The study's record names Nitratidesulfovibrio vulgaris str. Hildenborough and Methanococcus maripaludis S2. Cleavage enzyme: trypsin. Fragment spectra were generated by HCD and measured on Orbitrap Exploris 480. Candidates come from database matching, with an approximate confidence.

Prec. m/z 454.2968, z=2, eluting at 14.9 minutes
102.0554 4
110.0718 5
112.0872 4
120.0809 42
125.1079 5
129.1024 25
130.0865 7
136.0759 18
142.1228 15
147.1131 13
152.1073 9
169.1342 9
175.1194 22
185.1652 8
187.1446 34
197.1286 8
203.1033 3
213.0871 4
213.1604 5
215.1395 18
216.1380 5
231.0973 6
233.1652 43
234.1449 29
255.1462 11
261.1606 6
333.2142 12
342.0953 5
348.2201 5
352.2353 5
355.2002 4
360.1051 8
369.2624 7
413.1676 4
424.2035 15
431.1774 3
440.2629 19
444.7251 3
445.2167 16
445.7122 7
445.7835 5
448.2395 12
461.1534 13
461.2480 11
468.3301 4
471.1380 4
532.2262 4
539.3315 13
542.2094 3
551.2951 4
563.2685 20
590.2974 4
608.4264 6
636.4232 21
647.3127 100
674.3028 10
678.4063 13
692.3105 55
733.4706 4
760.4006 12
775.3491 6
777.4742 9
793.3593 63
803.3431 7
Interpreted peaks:
- 175.1194: y1 +R
- 440.2629: y4 +PAP
- 539.3315: y5 +V
- 348.2201: y6++ +R
- 213.1604: b2 +IV
- 369.2624: b3 +R
- 468.3301: b4 +V
- 636.4232: b6 +PA
- 733.4706: b7 +P
- 255.1462: y2-NH3
- 678.4063: y6-NH3
- 777.4742: y7-NH3
- 352.2353: b3-NH3
- 185.1652: a2
- 608.4264: a6
- 445.7835: prec-NH3++
- 112.0872: R-NH3 immonium
Best hit: IVRVPAPR
Confidence in the match: 98%
Elemental formula: C41H74N14O9 | Explained intensity: 18% | Cleavages seen: 5 of 7 | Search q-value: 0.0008 | Protein: Glutamine synthetase (glnA, O59648) | Protein's organism: Methanococcus maripaludis | Observed mass: 906.579 Da | Order taken from the database: I1-V2, P5-A6